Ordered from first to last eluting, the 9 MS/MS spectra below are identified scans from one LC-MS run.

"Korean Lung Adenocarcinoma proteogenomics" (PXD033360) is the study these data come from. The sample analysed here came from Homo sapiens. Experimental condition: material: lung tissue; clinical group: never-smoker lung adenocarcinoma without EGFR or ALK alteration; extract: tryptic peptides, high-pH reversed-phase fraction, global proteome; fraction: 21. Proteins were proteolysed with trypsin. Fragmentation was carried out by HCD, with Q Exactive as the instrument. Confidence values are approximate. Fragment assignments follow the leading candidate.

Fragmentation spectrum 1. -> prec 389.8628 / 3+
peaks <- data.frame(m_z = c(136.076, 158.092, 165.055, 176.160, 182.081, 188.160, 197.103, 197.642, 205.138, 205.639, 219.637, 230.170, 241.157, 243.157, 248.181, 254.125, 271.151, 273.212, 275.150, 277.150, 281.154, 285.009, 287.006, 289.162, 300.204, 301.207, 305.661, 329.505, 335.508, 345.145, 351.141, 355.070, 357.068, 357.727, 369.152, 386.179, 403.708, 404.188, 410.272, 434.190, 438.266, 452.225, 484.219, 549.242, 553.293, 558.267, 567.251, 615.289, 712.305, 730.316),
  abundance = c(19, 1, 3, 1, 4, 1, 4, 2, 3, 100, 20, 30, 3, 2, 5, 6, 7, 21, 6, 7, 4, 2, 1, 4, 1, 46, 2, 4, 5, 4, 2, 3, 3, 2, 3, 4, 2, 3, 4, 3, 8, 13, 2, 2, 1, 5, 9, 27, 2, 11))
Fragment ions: y1 (182.08), y2 (345.15), y4 (558.27), y5 (615.29), y6 (730.32), y7^2+ (434.19), b1 (301.21), b2 (438.27), b2^2+ (219.64), b3 (553.29), b3^2+ (277.15), b4^2+ (305.66), y3-17 (484.22), y6-18 (712.31), b6-17^2+ (403.71), a1 (273.21), a2 (410.27), int(GGR) (271.15), int(DGGR) (386.18), Y immonium (136.08), intact tag (230.17)
Peptide: (+229.16)-AHDGGRYY
Estimated confidence: very strong
Alternatives: none in contention

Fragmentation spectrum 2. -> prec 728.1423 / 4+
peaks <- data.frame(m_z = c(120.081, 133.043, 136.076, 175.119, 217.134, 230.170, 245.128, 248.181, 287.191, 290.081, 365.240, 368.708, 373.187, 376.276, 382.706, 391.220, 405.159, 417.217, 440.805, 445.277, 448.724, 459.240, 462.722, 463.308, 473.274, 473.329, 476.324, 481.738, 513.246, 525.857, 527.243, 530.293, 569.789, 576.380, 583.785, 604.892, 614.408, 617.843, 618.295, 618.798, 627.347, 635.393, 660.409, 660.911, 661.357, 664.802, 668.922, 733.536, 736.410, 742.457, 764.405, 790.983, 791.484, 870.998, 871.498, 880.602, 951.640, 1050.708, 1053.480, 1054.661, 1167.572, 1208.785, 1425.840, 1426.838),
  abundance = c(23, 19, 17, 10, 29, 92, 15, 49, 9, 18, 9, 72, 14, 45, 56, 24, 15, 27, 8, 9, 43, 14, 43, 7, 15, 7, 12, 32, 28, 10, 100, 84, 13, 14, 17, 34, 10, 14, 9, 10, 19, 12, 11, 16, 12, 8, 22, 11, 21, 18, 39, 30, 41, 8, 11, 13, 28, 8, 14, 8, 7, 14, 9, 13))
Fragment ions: y1 (376.28), y2 (733.54), y3 (880.60), y3^2+ (440.81), y4 (951.64), y4^2+ (476.32), y5 (1050.71), y5^2+ (525.86), y6^2+ (576.38), y7 (1208.79), y7^2+ (604.89), y8^2+ (668.92), y9^2+ (742.46), y10^2+ (790.98), y11^2+ (871.00), b1 (287.19), b2 (473.27), b3 (530.29), b4 (627.35), b5 (764.41), b5^2+ (382.71), b6^2+ (462.72), b7 (1053.48), b7^2+ (527.24), b8^2+ (583.79), y8-17^2+ (660.41), a2 (445.28), a5 (736.41), int(PF-28) (217.13), int(PF) (245.13), int(C(+57.02)E) (290.08), int(PFQ) (373.19), int(C(+57.02)PF) (405.16), F immonium (120.08), C(cam) immonium (133.04), intact tag (230.17), y8-17^2+ M+1 (660.91), y10^2+ M+1 (791.48), y11^2+ M+1 (871.50)
Peptide: (+229.16)-GWGPHC(+57.02)EIC(+57.02)PFQGTVAFK(+229.16)K(+229.16) picked at isotope +3
Estimated confidence: very strong
Alternatives: none in contention

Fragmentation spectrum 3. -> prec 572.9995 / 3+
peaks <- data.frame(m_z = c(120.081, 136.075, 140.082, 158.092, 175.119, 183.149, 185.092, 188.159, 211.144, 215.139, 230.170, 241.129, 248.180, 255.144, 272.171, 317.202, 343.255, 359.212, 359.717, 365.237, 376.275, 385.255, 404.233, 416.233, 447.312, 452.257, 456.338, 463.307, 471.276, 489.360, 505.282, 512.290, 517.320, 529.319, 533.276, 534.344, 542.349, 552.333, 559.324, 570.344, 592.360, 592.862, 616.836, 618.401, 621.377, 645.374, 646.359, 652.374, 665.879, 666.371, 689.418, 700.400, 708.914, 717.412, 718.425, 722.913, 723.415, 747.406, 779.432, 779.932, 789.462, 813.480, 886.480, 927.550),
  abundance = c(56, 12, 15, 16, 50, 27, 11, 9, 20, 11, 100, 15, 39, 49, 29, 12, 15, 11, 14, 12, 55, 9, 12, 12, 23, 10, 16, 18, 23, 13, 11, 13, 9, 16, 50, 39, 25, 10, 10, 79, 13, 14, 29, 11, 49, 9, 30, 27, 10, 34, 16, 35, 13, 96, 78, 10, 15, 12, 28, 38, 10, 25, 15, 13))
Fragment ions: y1 (175.12), y2 (272.17), y3 (385.26), y6 (700.40), y7 (813.48), y10^2+ (592.36), b1 (317.20), b2 (404.23), b3 (533.28), b4 (646.36), b5 (747.41), b6^2+ (452.26), b9^2+ (616.84), b10^2+ (666.37), b11^2+ (722.91), y1-17 (158.09), y2-17 (255.14), b6-17 (886.48), a3 (505.28), intact tag (230.17), y10^2+ M+1 (592.86), b11^2+ M+1 (723.42)
Peptide: (+229.16)-SSELTRLESVLPR picked at isotope +1
Estimated confidence: very strong
Alternatives: none in contention

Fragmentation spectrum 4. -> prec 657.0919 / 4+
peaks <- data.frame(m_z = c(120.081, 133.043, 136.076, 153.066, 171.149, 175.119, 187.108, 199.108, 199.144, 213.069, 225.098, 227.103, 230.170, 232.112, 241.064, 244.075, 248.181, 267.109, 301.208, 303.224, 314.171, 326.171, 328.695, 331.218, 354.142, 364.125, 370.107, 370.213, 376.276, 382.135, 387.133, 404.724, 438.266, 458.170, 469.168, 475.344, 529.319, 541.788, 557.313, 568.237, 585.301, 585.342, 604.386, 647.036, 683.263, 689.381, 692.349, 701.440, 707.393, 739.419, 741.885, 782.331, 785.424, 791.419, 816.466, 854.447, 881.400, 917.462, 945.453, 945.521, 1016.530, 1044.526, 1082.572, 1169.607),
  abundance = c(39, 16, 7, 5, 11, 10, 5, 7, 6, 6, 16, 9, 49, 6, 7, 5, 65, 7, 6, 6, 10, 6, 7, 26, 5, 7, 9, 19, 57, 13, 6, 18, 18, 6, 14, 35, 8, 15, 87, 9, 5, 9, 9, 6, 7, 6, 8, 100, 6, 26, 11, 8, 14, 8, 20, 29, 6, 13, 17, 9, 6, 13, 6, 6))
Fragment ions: y1 (376.28), y2 (475.34), y3 (604.39), y4 (701.44), y5 (816.47), y7 (1082.57), y7^2+ (541.79), y8 (1169.61), y8^2+ (585.30), y10^2+ (692.35), y11^2+ (741.89), y12^2+ (791.42), b1 (331.22), b3 (557.31), b5 (785.42), b6 (945.45), b7 (1044.53), a1 (303.22), a3 (529.32), a6 (917.46), a7 (1016.53), int(VV-28) (171.15), int(VS) (187.11), int(PE-28) (199.11), int(VV) (199.14), int(SH) (225.10), int(PE) (227.10), int(HE) (267.11), int(VVD) (314.17), int(PEV) (326.17), int(SHE) (354.14), int(HED-18) (364.13), int(HED) (382.14), int(SHED) (469.17), C(cam) immonium (133.04), intact tag (230.17)
Peptide: (+229.16)-TPEVT(+27.99)C(+57.02)VVVDVSHEDPEVK(+229.16)
Estimated confidence: strong
Alternatives: none in contention

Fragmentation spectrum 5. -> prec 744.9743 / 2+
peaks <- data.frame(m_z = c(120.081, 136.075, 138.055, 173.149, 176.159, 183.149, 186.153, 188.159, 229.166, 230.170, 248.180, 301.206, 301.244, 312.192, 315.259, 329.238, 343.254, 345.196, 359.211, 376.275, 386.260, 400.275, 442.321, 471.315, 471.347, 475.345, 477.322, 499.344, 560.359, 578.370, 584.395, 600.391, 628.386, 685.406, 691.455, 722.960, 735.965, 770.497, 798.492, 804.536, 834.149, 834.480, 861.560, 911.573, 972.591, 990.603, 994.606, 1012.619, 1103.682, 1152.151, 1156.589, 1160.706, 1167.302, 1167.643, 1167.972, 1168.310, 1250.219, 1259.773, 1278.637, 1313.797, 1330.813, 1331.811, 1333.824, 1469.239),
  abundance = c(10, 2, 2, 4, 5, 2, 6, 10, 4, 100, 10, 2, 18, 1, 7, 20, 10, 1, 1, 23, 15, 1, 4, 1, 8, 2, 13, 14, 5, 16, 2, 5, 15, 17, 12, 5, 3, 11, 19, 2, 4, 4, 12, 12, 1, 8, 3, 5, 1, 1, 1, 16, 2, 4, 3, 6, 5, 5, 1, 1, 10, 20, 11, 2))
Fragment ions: y1 (376.28), y2 (477.32), y3 (578.37), y4 (691.46), y5 (804.54), y6 (861.56), y7 (990.60), y8 (1103.68), y9 (1160.71), b1 (329.24), b2 (386.26), b3 (499.34), b4 (628.39), b5 (685.41), b6 (798.49), b7 (911.57), b8 (1012.62), y3-18 (560.36), y7-18 (972.59), b8-18 (994.61), a1 (301.24), a3 (471.35), a4 (600.39), a6 (770.50), precursor-18^2+ (735.97), intact tag (230.17)
Peptide: (+229.16)-VGLEGLLTTK(+229.16)
Estimated confidence: very strong
Alternatives: none in contention

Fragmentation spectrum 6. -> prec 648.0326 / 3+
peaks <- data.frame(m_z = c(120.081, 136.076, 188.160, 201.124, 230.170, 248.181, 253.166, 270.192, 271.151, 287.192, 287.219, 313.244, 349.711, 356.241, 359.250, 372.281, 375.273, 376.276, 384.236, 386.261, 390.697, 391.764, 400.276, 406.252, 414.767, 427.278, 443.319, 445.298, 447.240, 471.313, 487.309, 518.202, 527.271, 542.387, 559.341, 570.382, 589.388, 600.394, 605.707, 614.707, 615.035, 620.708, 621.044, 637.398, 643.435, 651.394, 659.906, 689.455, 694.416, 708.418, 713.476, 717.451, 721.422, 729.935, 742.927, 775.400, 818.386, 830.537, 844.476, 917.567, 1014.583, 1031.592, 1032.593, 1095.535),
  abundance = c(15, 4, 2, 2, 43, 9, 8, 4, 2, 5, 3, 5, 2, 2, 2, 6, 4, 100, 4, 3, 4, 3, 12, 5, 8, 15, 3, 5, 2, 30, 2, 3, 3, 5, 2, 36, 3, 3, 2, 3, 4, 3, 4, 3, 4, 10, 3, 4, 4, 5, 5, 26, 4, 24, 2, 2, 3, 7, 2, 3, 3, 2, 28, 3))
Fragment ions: y1 (376.28), y2 (527.27), b1 (287.19), b2 (400.28), b3 (471.31), b4 (570.38), b5 (717.45), b6 (830.54), b7 (917.57), b8 (1032.59), b10^2+ (651.39), b11^2+ (708.42), y1-17 (359.25), y4-17^2+ (390.70), y5-17^2+ (447.24), y7-17 (1095.54), b8-18 (1014.58), b12-17^2+ (775.40), a2 (372.28), a3 (443.32), a4 (542.39), a5 (689.46), int(IS) (201.12), int(IR) (270.19), int(RN) (271.15), int(IRN) (384.24), F immonium (120.08), intact tag (230.17)
Peptide: (+229.16)-GLAVFISDIRNC(+47.98)K(+229.16)
Estimated confidence: strong
Alternatives: none in contention

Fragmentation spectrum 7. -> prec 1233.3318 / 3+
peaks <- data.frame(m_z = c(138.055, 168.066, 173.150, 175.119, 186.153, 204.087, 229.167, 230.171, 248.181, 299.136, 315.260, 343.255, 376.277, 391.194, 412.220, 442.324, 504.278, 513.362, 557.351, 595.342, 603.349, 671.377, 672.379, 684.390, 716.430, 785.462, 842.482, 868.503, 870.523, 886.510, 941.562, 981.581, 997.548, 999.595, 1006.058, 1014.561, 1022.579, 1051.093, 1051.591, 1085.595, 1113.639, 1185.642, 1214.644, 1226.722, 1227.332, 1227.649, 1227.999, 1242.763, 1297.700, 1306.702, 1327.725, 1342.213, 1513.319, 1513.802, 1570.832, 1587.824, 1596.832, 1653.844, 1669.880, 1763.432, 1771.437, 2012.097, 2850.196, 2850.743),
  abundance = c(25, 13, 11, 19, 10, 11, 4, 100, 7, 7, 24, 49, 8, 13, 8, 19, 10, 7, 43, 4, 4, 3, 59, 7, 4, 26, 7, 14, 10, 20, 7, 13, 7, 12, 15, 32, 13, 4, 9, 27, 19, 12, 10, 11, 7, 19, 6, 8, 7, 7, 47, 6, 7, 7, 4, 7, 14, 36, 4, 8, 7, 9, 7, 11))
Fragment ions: y1 (175.12), y3 (391.19), y4 (504.28), y5 (603.35), y6 (716.43), y9 (1014.56), y10 (1085.60), y11 (1214.64), y12 (1327.73), y15 (1596.83), y16 (1653.84), y17^2+ (1006.06), y26^2+ (1513.32), y27^2+ (1570.83), b1 (343.26), b2 (442.32), b3 (557.35), b4 (672.38), b5 (785.46), b6 (886.51), b7 (999.60), b8 (1113.64), b9 (1226.72), b12 (1587.82), b14^2+ (1022.58), b15^2+ (1051.09), b18^2+ (1185.64), b20^2+ (1306.70), b6-18 (868.50), b7-18 (981.58), b13-17 (1669.88), b20-18^2+ (1297.70), a1 (315.26), precursor-17^3+ (1227.33), int(PSN) (299.14), int(PSNL) (412.22), intact tag (230.17), b15^2+ M+1 (1051.59)
Peptide: (+229.16)-IVDDLTINLC(+57.02)NSVK(+229.16)GPGDLEAPSNLVISER picked at isotope +1
Estimated confidence: very strong
Alternatives: none in contention

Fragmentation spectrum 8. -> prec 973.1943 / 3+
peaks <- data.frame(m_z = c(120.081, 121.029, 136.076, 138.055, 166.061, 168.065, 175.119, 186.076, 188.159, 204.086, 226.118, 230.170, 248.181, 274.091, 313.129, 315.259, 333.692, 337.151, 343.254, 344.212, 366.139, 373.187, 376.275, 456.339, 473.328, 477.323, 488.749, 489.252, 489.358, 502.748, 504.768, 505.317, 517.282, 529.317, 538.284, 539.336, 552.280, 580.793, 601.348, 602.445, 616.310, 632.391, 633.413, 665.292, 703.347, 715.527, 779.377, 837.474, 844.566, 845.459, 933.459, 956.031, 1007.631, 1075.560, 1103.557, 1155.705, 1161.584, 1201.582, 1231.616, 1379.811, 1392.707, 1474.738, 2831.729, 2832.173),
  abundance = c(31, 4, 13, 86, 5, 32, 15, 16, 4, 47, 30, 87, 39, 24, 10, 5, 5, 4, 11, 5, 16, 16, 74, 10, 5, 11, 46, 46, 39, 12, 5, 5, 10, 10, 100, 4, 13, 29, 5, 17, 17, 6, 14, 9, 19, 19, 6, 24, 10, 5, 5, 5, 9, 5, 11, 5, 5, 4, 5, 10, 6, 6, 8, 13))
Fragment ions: y1 (376.28), y2 (489.36), y3 (602.45), y4 (715.53), y5 (844.57), y6 (1007.63), y9 (1379.81), b3 (517.28), b5 (703.35), b9-64 (1103.56), b11-64 (1231.62), int(PQF) (373.19), int(PQFYE) (665.29), F immonium (120.08), Y immonium (136.08), intact tag (230.17)
Peptide: (+229.16)-TADGEFM(+15.99)AVGAIEPQFYELLIK(+229.16) picked at isotope +1
Estimated confidence: strong
Alternatives: none in contention

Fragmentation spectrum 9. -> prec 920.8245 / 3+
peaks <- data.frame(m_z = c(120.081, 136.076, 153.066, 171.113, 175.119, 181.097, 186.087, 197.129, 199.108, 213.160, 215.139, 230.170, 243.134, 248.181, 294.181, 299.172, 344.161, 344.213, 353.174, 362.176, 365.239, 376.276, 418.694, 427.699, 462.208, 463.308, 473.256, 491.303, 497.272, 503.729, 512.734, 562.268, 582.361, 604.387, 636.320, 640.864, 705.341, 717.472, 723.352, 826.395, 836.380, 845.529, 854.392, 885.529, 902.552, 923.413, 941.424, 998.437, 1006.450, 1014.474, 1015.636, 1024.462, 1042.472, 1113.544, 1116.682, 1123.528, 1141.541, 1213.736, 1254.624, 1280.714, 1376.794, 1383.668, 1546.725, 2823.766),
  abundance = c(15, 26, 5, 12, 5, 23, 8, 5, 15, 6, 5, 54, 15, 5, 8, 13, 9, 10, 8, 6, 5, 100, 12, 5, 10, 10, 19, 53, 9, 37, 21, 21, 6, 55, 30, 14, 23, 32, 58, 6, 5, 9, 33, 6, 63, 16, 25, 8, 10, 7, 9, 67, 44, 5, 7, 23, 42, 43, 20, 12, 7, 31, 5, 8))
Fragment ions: y1 (376.28), y2 (491.30), y3 (604.39), y4 (717.47), y5 (845.53), y6 (902.55), y7 (1015.64), y8 (1116.68), y9 (1213.74), y10 (1376.79), b1 (344.21), b2 (473.26), b3 (636.32), b4 (723.35), b5 (854.39), b6 (941.42), b7 (1042.47), b8 (1141.54), b9 (1254.62), b10 (1383.67), b11 (1546.73), y3-17^2+ (294.18), y6-17 (885.53), b4-18 (705.34), b5-18 (836.38), b6-18 (923.41), b7-18 (1024.46), b8-18 (1123.53), a5 (826.40), a7 (1014.47), a8 (1113.54), int(IG) (171.11), int(PT-18) (181.10), int(GQ) (186.09), int(TI-18) (197.13), int(PT) (199.11), int(VL) (213.16), int(TI) (215.14), int(LE) (243.13), int(IGQ) (299.17), int(PTIGQ) (497.27), Y immonium (136.08), intact tag (230.17)
Peptide: (+229.16)-NEYSMSTVLEYPTIGQLIDK(+229.16) picked at isotope +1
Estimated confidence: very strong
Alternatives: none in contention